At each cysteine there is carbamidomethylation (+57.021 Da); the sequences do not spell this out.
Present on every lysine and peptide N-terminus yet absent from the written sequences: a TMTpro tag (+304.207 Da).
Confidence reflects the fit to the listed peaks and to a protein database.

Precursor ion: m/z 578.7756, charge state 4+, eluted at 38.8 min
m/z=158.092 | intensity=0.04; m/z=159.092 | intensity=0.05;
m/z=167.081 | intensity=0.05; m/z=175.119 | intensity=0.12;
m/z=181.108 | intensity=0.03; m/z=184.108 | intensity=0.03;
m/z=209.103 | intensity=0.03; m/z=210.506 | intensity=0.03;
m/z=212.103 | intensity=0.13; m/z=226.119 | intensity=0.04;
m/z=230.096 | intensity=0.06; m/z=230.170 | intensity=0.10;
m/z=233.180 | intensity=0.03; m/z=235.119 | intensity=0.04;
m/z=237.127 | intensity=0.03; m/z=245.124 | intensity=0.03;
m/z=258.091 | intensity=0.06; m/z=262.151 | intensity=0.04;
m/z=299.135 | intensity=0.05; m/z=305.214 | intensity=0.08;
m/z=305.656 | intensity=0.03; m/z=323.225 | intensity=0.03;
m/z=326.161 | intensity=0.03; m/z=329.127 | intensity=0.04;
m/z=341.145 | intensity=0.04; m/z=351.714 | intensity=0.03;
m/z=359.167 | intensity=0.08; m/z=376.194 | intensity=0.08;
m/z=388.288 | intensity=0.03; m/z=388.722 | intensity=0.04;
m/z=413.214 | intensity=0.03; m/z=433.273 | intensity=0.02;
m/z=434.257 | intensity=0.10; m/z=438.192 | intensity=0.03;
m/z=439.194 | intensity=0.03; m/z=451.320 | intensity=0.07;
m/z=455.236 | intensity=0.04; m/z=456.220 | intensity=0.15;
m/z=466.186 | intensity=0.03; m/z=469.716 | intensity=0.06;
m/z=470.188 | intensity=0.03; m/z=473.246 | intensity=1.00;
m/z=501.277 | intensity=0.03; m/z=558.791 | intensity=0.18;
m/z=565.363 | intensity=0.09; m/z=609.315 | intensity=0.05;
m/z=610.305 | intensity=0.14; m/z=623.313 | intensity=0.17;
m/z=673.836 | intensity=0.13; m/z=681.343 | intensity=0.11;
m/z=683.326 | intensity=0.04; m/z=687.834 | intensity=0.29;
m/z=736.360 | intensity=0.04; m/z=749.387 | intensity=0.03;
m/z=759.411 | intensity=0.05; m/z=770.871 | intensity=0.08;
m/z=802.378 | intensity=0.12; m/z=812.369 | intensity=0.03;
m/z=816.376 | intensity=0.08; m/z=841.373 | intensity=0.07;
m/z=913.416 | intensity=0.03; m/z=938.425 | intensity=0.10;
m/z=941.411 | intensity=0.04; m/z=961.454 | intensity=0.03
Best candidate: EWRPQDEEPCAHPNSR
Assignment confidence: very high
Alternative assignments: n/a
Elemental formula: C91[13C]7H147N29[15N]2O32S; Precursor error: +0.4 ppm; Explained intensity: 76%; Bonds covered: 13 of 15; Protein match: Phosphoenolpyruvate carboxykinase, cytosolic [GTP] (Pck1, P07379); Residues: 390-405; Taxon: Rattus norvegicus; Neutral mass: 2311.073 Da; Residues whose order the peaks leave open: W2-R3, P4-Q5
Fragment assignments:
m/z=158.092 | intensity=0.04 | id=y1-NH3; m/z=159.092 | intensity=0.05 | id=W immonium;
m/z=167.081 | intensity=0.05 | id=?; m/z=175.119 | intensity=0.12 | id=y1;
m/z=181.108 | intensity=0.03 | id=int. AH-CO; m/z=184.108 | intensity=0.03 | id=int. PN-CO;
m/z=209.103 | intensity=0.03 | id=int. AH; m/z=210.506 | intensity=0.03 | id=?;
m/z=212.103 | intensity=0.13 | id=int. PN; m/z=226.119 | intensity=0.04 | id=int. PQ;
m/z=230.096 | intensity=0.06 | id=int. PC-CO; m/z=230.170 | intensity=0.10 | id=?;
m/z=233.180 | intensity=0.03 | id=?; m/z=235.119 | intensity=0.04 | id=int. HP;
m/z=237.127 | intensity=0.03 | id=y4 2+; m/z=245.124 | intensity=0.03 | id=y2-NH3;
m/z=258.091 | intensity=0.06 | id=int. PC; m/z=262.151 | intensity=0.04 | id=y2;
m/z=299.135 | intensity=0.05 | id=int. PNS; m/z=305.214 | intensity=0.08 | id=intact tag;
m/z=305.656 | intensity=0.03 | id=y5 2+; m/z=323.225 | intensity=0.03 | id=?;
m/z=326.161 | intensity=0.03 | id=?; m/z=329.127 | intensity=0.04 | id=int. PCA;
m/z=341.145 | intensity=0.04 | id=int. PQD; m/z=351.714 | intensity=0.03 | id=?;
m/z=359.167 | intensity=0.08 | id=y3-NH3; m/z=376.194 | intensity=0.08 | id=y3;
m/z=388.288 | intensity=0.03 | id=?; m/z=388.722 | intensity=0.04 | id=b3 2+;
m/z=413.214 | intensity=0.03 | id=?; m/z=433.273 | intensity=0.02 | id=?;
m/z=434.257 | intensity=0.10 | id=b1; m/z=438.192 | intensity=0.03 | id=?;
m/z=439.194 | intensity=0.03 | id=?; m/z=451.320 | intensity=0.07 | id=?;
m/z=455.236 | intensity=0.04 | id=y4-H2O; m/z=456.220 | intensity=0.15 | id=y4-NH3;
m/z=466.186 | intensity=0.03 | id=int. PCAH; m/z=469.716 | intensity=0.06 | id=y8 2+;
m/z=470.188 | intensity=0.03 | id=int. PQDE; m/z=473.246 | intensity=1.00 | id=y4;
m/z=501.277 | intensity=0.03 | id=b5 2+; m/z=558.791 | intensity=0.18 | id=b6 2+;
m/z=565.363 | intensity=0.09 | id=?; m/z=609.315 | intensity=0.05 | id=?;
m/z=610.305 | intensity=0.14 | id=y5; m/z=623.313 | intensity=0.17 | id=b7 2+;
m/z=673.836 | intensity=0.13 | id=?; m/z=681.343 | intensity=0.11 | id=y6;
m/z=683.326 | intensity=0.04 | id=?; m/z=687.834 | intensity=0.29 | id=b8 2+;
m/z=736.360 | intensity=0.04 | id=b9 2+; m/z=749.387 | intensity=0.03 | id=?;
m/z=759.411 | intensity=0.05 | id=b3-NH3; m/z=770.871 | intensity=0.08 | id=?;
m/z=802.378 | intensity=0.12 | id=?; m/z=812.369 | intensity=0.03 | id=?;
m/z=816.376 | intensity=0.08 | id=b10 2+; m/z=841.373 | intensity=0.07 | id=y7;
m/z=913.416 | intensity=0.03 | id=?; m/z=938.425 | intensity=0.10 | id=y8;
m/z=941.411 | intensity=0.04 | id=?; m/z=961.454 | intensity=0.03 | id=?

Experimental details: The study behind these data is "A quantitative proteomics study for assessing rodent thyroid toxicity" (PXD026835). Origin (species): Rattus norvegicus. Conditions of this sample: strain: Wistar (RjHan:WI), male; material: liver; fraction: 2. Protease: trypsin. Setup: Q Exactive HF, HCD.